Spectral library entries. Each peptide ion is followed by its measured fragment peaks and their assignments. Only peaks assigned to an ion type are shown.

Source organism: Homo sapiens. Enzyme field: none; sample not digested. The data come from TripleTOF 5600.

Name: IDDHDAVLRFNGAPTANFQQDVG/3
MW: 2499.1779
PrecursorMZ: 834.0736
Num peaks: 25
120.0790 999 imm(F)
343.1630 264 int. QDV
368.1200 293 int. DDH
372.1520 233 int. QQD
384.1840 441 int. PTAN
531.2500 284 int. PTANF
596.2360 391 b5
659.3190 244 int. PTANFQ
667.2610 281 b6
677.3230 230 b12^2
766.3340 248 b7
904.4420 826 b17^2
1353.6710 415 b12
1396.6980 304 a13
1407.6760 430 b13-NH3
1424.6920 723 b13
1604.7750 226 b15-H2O
1621.7970 379 y15
1622.7750 346 b15
1675.8621 373 b16-H2O
1693.8400 680 b16
1807.9000 881 b17
1954.9210 630 b18
2083.0459 289 b19
2308.1440 291 b21-H2O
Certainty: firm, 99%

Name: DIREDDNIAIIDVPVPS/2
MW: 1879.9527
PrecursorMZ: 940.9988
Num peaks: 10
203.1040 999 y2
399.2280 393 y4
744.3170 436 b6
840.3470 332 b7-H2O
858.3570 369 b7
1042.4680 783 b9
1155.5710 407 b10
1268.6820 337 b11
1383.6770 515 b12
1482.7510 528 b13
Certainty: firm, 99%

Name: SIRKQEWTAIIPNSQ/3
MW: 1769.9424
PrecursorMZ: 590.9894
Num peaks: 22
130.0470 200 y1-NH3
147.0780 189 y1
234.1070 553 y2
299.1350 388 int. PNS
427.1880 162 y4-H2O
428.1810 456 y4-NH3
445.2010 660 y4
607.3350 395 b10^2
663.8810 999 b11^2
742.4110 175 y7
742.4230 162 b6
769.4400 341 b13^2
812.9430 274 b14^2
928.5040 141 b7
1100.5830 403 b9
1185.6670 458 a10
1195.6429 264 b10-H2O
1213.6670 162 b10
1308.7410 165 b11-H2O
1326.7560 350 b11
1537.8420 236 b13
1606.8810 159 b14-H2O
Certainty: firm, 99%

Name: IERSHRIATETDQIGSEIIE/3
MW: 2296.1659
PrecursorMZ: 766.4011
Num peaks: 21
148.0620 30 y1
261.1410 205 y2
705.3560 218 b12^2
875.5000 33 b7-NH3
946.5410 46 b8-NH3
1019.0070 145 b18^2
1193.6390 57 b10
1294.6820 44 b11
1391.6990 53 b12-H2O
1392.6810 71 b12-NH3
1409.6970 476 b12
1537.7740 467 b13
1622.8500 97 a14
1650.8630 178 b14
1707.8660 73 b15
1766.9270 76 a16
1776.8860 165 b16-H2O
1794.8690 52 y16-NH3
1794.9100 94 b16
1923.9590 999 b17
2150.1201 80 b19
Certainty: firm, 99%

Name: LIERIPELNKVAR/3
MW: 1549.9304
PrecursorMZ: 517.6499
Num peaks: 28
175.1150 163 y1
199.1800 461 a2
243.1400 134 int. NK
246.1520 170 y2
342.2150 125 y6-NH3^2
345.2260 566 y3
350.7280 117 y6^2
399.2370 129 int. IER
473.3140 384 y4
512.3180 333 b4
570.3400 131 y5-NH3
587.3640 430 y5
598.3660 108 y10^2
625.4010 159 b5
654.3860 217 y11-NH3^2
662.8990 405 y11^2
700.4440 200 y6
719.4360 271 y12^2
823.5010 121 a7
829.5050 147 y7
851.5030 779 b7
926.5370 139 y8
964.5930 141 b8
1306.7581 172 y11-H2O
1324.7660 999 y11
1419.8260 171 y12-H2O
1437.8390 459 y12
1550.9260 711 parent
Certainty: firm, 99%

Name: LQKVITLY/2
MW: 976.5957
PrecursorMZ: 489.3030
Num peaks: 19
136.0730 426 imm(Y)
182.0790 999 y1
225.1190 247 b2-NH3
242.1490 209 b2
295.1630 394 y2
328.2270 95 int. ITL
370.2390 115 b3
396.2140 147 y3
398.7670 137 b7^2
442.2960 136 int. KVIT
451.3120 108 b4-H2O
469.3100 189 b4
582.3970 443 b5
665.4400 510 b6-H2O
683.4450 506 b6
736.4600 610 y6
778.5160 167 b7-H2O
796.5250 508 b7
864.5110 235 y7
Certainty: firm, 99%